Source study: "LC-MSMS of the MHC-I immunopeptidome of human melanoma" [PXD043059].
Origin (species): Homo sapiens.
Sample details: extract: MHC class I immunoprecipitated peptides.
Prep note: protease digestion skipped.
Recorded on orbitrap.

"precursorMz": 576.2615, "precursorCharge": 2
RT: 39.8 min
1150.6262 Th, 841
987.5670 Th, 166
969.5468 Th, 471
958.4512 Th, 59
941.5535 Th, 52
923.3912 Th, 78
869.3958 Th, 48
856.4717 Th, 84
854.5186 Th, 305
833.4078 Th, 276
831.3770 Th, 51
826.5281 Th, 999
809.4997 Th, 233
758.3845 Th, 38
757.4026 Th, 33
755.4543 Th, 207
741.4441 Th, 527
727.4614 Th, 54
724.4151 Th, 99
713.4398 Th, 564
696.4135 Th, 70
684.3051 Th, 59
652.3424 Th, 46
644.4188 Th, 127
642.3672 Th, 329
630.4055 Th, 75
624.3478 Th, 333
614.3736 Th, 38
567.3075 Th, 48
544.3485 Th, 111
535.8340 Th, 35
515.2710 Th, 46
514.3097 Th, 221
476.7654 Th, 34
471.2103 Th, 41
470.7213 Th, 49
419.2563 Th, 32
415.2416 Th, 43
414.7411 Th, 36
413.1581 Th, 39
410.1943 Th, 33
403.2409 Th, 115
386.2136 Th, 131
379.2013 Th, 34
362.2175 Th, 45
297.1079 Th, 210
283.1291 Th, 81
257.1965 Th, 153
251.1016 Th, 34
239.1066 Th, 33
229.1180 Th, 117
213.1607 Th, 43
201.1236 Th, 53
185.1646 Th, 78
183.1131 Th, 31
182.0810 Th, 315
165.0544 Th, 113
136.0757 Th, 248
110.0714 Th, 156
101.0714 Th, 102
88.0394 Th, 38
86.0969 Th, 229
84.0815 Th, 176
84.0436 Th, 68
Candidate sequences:
1. M[+15.9949]QHSLAGQTY 90%
Elemental formula: C48H74N14O17S | Theoretical neutral mass: 1150.5077 Da | Precursor mass error: +0.6 ppm | Share of listed intensity explained: 14% | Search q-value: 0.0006 | Order not fixed by the main ion series: M1-H3, L5-A6, G7-Q8
Interpreted peaks:
1150.6262 Th, 841 "n/a"
987.5670 Th, 166 "n/a"
969.5468 Th, 471 "n/a"
958.4512 Th, 59 "n/a"
941.5535 Th, 52 "n/a"
923.3912 Th, 78 "n/a"
869.3958 Th, 48 "b8"
856.4717 Th, 84 "n/a"
854.5186 Th, 305 "n/a"
833.4078 Th, 276 "n/a"
831.3770 Th, 51 "n/a"
826.5281 Th, 999 "n/a"
809.4997 Th, 233 "n/a"
758.3845 Th, 38 "n/a"
757.4026 Th, 33 "n/a"
755.4543 Th, 207 "n/a"
741.4441 Th, 527 "n/a"
727.4614 Th, 54 "n/a"
724.4151 Th, 99 "n/a"
713.4398 Th, 564 "n/a"
696.4135 Th, 70 "n/a"
684.3051 Th, 59 "b6"
652.3424 Th, 46 "y6"
644.4188 Th, 127 "n/a"
642.3672 Th, 329 "n/a"
630.4055 Th, 75 "n/a"
624.3478 Th, 333 "n/a"
614.3736 Th, 38 "n/a"
567.3075 Th, 48 "n/a"
544.3485 Th, 111 "n/a"
535.8340 Th, 35 "n/a"
515.2710 Th, 46 "n/a"
514.3097 Th, 221 "n/a"
476.7654 Th, 34 "n/a"
471.2103 Th, 41 "n/a"
470.7213 Th, 49 "n/a"
419.2563 Th, 32 "n/a"
415.2416 Th, 43 "n/a"
414.7411 Th, 36 "n/a"
413.1581 Th, 39 "b3"
410.1943 Th, 33 "n/a"
403.2409 Th, 115 "n/a"
386.2136 Th, 131 "n/a"
379.2013 Th, 34 "n/a"
362.2175 Th, 45 "n/a"
297.1079 Th, 210 "n/a"
283.1291 Th, 81 "y2"
257.1965 Th, 153 "n/a"
251.1016 Th, 34 "n/a"
239.1066 Th, 33 "n/a"
229.1180 Th, 117 "n/a"
213.1607 Th, 43 "n/a"
201.1236 Th, 53 "n/a"
185.1646 Th, 78 "n/a"
183.1131 Th, 31 "n/a"
182.0810 Th, 315 "y1"
165.0544 Th, 113 "n/a"
136.0757 Th, 248 "immonium Y"
110.0714 Th, 156 "immonium H"
101.0714 Th, 102 "immonium Q"
88.0394 Th, 38 "n/a"
86.0969 Th, 229 "immonium L/I"
84.0815 Th, 176 "n/a"
84.0436 Th, 68 "immonium Q-NH3"